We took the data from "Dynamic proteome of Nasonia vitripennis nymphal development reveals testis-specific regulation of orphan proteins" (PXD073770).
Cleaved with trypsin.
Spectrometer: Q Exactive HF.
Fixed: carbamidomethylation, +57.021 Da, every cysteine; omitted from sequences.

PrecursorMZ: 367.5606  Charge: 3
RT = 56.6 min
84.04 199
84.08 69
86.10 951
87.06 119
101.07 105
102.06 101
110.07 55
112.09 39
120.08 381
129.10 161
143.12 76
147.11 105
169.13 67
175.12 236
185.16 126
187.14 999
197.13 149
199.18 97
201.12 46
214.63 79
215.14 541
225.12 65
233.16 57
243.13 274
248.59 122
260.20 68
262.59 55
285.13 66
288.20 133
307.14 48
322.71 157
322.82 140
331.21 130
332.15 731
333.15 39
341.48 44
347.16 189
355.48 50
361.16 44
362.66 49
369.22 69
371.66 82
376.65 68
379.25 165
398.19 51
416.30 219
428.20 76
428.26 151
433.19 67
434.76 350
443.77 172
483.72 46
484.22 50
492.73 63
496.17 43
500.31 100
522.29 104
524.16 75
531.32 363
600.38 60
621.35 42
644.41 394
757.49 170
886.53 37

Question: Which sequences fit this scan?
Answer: {"TLELLDKIR": 0.99}

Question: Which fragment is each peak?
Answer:
immonium E-H2O 84.04
immonium K-NH3 84.08
immonium L/I 86.10
immonium E 102.06
immonium R-NH3 112.09
y1 175.12
a2 187.14
b2-H2O 197.13
b2 215.14
LE-H2O internal 225.12
LE internal 243.13
y2 288.20
y5^2 322.71
y6^2 379.25
y3 416.30
y7-H2O^2 434.76
y7^2 443.77
y8^2 500.31
y4 531.32
y5 644.41
y6 757.49
y7 886.53

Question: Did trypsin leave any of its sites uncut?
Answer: n = 1; after K7.

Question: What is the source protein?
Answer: T-complex protein 1 subunit zeta (100116924, A0A7M7G7V0), residues 130 to 138.